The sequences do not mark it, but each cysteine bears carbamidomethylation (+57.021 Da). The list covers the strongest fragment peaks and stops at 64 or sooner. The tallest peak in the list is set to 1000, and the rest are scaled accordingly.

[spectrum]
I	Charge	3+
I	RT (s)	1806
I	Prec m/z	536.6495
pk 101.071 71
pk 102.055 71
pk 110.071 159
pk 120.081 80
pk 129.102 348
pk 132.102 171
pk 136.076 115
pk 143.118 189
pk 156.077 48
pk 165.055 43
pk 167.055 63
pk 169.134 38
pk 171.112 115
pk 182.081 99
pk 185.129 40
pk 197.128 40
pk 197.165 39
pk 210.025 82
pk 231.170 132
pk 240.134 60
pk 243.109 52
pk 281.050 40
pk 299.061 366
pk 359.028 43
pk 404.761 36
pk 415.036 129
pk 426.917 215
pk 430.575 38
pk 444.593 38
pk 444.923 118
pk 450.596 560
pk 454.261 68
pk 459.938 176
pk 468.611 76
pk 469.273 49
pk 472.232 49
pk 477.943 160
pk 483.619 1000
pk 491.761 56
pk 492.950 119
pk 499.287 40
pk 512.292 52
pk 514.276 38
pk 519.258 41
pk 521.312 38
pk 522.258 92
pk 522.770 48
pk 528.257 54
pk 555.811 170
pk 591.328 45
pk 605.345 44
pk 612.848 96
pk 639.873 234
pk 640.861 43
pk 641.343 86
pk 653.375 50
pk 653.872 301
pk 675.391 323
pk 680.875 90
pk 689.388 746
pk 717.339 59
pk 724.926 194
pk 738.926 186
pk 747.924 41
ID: LRQNEGQRKPVAVL
Assignment confidence: 0.99
Mods: none
Chemical formula: C69H122N24O20
Calculated monoisotopic mass: 1606.9267 Da
Matched intensity: 26%
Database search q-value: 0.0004
Protein match: UAP56-interacting factor (FYTTD1, Q96QD9)
Position in protein: 144-157
Species: Homo sapiens
Observed mass: 1606.927 Da
Order taken from the database: R2-N4, G6-R8, P10-V11
Interpreted peaks:
101.071: imm Q
102.055: imm E
132.102: y1
231.170: y2
491.761: b8++
512.292: b4
555.811: b9++
641.343: b5
653.872: b11++
680.875: b12-NH3++
689.388: b12++
738.926: b13++
747.924: y13++

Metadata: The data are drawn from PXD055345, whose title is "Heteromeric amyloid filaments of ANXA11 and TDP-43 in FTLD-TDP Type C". This sample is of Homo sapiens origin. The enzyme used for digestion was chymotrypsin. How were the spectra acquired? On Q Exactive Plus, using HCD.